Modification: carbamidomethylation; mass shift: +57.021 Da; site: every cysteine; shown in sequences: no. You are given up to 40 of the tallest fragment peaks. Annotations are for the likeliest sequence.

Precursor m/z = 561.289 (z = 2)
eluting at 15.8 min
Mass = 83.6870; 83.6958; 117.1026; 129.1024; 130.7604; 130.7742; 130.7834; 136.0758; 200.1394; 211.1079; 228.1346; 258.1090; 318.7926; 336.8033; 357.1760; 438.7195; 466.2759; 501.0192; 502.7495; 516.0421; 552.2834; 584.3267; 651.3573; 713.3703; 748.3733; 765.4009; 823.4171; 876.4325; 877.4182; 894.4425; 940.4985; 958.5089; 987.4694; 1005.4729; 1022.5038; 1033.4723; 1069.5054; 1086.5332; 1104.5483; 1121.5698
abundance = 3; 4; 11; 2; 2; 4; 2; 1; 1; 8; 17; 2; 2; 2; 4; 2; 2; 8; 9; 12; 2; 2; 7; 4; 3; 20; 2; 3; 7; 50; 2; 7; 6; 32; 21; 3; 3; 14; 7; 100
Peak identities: 466.2759 [y3], 651.3573 [y5], 765.4009 [y6], 894.4425 [y7], 1022.5038 [y8], 228.1346 [b2], 357.1760 [b3], 940.4985 [b8], 748.3733 [y6-NH3], 876.4325 [y7-H2O], 877.4182 [y7-NH3], 438.7195 [y7-H2O 2+], 1005.4729 [y8-NH3], 502.7495 [y8-H2O 2+], 211.1079 [b2-NH3], 200.1394 [a2], 552.2834 [precursor-H2O 2+], 1121.5698 [precursor], 258.1090 [int(QE)], 136.0758 [imm Y]
What it could be:
1. VQENGQRKY (confidence 99%)
PTMs: none
Molecular formula: C47H76N16O16
Backbone bonds with an ion: 6 of 8
Measured neutral mass: 1120.563 Da
Order taken from the database: G5-Q6, R7-K8

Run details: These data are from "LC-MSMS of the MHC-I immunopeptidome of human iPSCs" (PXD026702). Species of origin: Homo sapiens. Keep in mind that nobody digested this sample with a protease before measuring it. MS/MS acquired on Q Exactive HF.